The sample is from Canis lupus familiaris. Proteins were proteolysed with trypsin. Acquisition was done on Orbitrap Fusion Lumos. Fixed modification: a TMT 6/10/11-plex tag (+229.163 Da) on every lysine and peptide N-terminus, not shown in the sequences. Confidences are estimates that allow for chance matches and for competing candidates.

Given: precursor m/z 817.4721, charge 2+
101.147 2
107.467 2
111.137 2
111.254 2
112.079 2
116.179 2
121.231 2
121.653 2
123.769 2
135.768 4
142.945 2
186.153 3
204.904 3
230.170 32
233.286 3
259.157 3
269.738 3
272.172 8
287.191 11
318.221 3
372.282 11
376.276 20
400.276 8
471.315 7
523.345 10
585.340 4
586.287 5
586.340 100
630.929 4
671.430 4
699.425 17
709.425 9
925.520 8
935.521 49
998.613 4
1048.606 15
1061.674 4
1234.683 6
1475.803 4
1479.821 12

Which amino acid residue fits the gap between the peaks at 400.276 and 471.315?
Delta = 71.039; match: alanine (A) (residue mass 71.037).

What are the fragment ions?
y1+ = 376.276; y2+ = 523.345; y3+ = 709.425; y5+ = 935.521; y6+ = 1048.606; b1+ = 287.191; b2+ = 400.276; b3+ = 471.315; b4+ = 586.340; b5+ = 699.425; b7+ = 925.520; a2+ = 372.282; a5+ = 671.430; cleaved tag = 230.170

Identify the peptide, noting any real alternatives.
1. GIADIPEWFK	confident, 99%

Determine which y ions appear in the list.
y1, y2, y3, y5 and y6.

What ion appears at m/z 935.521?
m/z 935.521 = y5+; the last 5 residues (PEWFK), charge 1+.